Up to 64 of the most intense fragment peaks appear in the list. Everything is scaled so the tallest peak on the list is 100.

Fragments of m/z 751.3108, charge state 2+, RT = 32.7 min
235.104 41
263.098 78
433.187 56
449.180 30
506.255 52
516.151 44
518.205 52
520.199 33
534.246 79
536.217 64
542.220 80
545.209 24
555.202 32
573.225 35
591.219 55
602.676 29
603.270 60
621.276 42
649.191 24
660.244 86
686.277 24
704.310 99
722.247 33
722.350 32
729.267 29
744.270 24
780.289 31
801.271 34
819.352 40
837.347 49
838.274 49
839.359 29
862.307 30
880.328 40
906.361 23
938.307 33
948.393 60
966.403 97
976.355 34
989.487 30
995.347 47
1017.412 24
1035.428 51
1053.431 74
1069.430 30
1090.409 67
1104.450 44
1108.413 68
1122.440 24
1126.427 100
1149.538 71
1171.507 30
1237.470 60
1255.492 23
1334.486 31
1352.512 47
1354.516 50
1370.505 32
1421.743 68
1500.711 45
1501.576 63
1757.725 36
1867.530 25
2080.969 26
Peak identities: y4 (449.180), y5 +S (536.217), y7 +DE (780.289), y10 +TST (1069.430), y11 +G (1126.427), b2 +DF (263.098), b5 +IGT (534.246), b6 +S (621.276), b7 +T (722.350), b8 +D (837.347), b9 +E (966.403), b10 +S (1053.431), b12 +SD (1255.492), b13 +D (1370.505), y5-H2O (518.205), y11-H2O (1108.413), b6-H2O (603.270), b7-H2O (704.310), b8-H2O (819.352), b9-H2O (948.393), b10-H2O (1035.428), b11-H2O (1122.440), b12-H2O (1237.470), b13-H2O (1352.512), a2 (235.104), a5 (506.255)
Possible peptides:
1) DFIGTSTDESSDDL	confident, 99%
Modifications: none
Precursor mass error: -2.2 ppm
Bonds covered: 11 of 13
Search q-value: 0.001
From protein: Exportin-7 (XPO7, Q9UIA9)
Position in protein: 230-243
Order taken from the database: D1-F2, S11-D12

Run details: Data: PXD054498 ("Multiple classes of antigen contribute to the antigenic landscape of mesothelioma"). Organism(s): Homo sapiens. Sample conditions: material: pleural effusion cells; clinical group: epithelioid malignant pleural mesothelioma; extract: HLA class I peptides (W6/32 immunoprecipitation). Proteolytic digestion was not part of the sample preparation. The experiment used Bruker Daltonics timsTOF series as its mass spectrometer.